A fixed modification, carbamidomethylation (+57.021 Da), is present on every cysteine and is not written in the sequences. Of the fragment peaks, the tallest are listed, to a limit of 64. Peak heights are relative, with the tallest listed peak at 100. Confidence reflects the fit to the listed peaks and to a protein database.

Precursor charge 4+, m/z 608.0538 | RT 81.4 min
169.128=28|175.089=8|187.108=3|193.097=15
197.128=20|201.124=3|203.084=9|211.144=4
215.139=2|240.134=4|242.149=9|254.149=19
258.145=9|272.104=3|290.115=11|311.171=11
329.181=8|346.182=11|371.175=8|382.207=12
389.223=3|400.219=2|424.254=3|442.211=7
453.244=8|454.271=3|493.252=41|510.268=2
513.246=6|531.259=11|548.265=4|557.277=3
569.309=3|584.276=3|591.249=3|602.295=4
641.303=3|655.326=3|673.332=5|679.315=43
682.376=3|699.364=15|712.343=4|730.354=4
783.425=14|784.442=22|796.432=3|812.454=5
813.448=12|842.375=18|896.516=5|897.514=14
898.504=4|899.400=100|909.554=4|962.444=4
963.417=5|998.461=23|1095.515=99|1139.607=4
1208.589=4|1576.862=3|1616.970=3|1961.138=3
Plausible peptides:
- MASVAAAAGYSVAALPVGYADFNGR, probability 99%
Chemical formula: C108H165N29O33S | Monoisotopic mass: 2428.1845 Da | From protein: Amidase domain-containing protein (SMACR_07005, A0A8S8ZT19) | Location: 518-542 | Stretches of unproven order: M1-A2, V4-A6, Y10-A14, A20-D21, N23-R25
Peak labels: [(346.182, "y3"), (493.252, "y4"), (679.315, "y6"), (842.375, "y7"), (899.400, "y8"), (998.461, "y9"), (1095.515, "y10"), (548.265, "y10^2+"), (1208.589, "y11"), (203.084, "b2"), (290.115, "b3"), (531.259, "b6"), (602.295, "b7"), (673.332, "b8"), (730.354, "b9"), (591.249, "y5-NH3"), (272.104, "b3-H2O"), (371.175, "b4-H2O"), (442.211, "b5-H2O"), (513.246, "b6-H2O"), (655.326, "b8-H2O"), (712.343, "b9-H2O"), (962.444, "b11-H2O"), (175.089, "a2"), (187.108, "int SV"), (197.128, "int PV"), (211.144, "int LP"), (240.134, "int ASV-H2O"), (242.149, "int VAA"), (254.149, "int PVG"), (258.145, "int ASV"), (329.181, "int ASVA")]

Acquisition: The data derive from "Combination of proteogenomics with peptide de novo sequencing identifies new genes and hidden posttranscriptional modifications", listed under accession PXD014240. Sample from Sordaria macrospora. The sample was digested using trypsin.